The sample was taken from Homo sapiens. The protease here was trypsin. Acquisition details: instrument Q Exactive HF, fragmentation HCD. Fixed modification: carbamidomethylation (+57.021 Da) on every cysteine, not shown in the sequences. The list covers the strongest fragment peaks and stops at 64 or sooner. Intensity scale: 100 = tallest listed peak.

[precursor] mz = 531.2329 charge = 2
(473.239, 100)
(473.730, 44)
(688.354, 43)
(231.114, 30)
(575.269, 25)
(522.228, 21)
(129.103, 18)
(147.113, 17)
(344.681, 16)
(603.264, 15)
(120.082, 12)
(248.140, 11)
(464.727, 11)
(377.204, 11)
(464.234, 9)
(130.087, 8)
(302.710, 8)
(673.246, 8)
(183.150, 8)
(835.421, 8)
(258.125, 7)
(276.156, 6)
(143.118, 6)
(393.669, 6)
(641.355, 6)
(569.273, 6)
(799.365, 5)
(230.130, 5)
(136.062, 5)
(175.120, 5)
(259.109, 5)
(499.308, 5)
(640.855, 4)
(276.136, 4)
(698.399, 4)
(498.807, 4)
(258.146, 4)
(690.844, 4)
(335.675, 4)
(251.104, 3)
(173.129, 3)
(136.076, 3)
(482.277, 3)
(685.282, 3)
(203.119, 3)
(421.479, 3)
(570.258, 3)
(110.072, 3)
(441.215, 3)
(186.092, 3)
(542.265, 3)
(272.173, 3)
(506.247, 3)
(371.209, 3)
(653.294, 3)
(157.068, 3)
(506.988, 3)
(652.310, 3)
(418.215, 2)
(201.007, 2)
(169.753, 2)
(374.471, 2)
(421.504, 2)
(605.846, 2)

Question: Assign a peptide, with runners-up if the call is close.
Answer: QFLS[Phospho]ETEK
ID confidence: 0.99

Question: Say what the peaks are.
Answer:
mz,ion
120.082,imm(F)
129.103,y1-H2O+
130.087,y1-NH3+
147.113,y1+
248.140,a2+
258.125,b2-H2O+
258.146,y2-H2O+
259.109,b2-NH3+
276.136,b2+
276.156,y2+
344.681,y6-H3PO4++
371.209,b3-H2O+
377.204,y3+
393.669,y6++
418.215,y7-H3PO4++
506.247,y4+
522.228,precursor-H2O++
575.269,y5-H3PO4+
673.246,y5+
688.354,y6-H3PO4+
835.421,y7-H3PO4+

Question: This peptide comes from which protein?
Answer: Ubiquitin carboxyl-terminal hydrolase isozyme L1 (UCHL1, P09936), residues 116 to 123.

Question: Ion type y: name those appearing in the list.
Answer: y1, y2, y3, y4, y5 and y6.

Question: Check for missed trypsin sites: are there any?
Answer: The peptide contains none.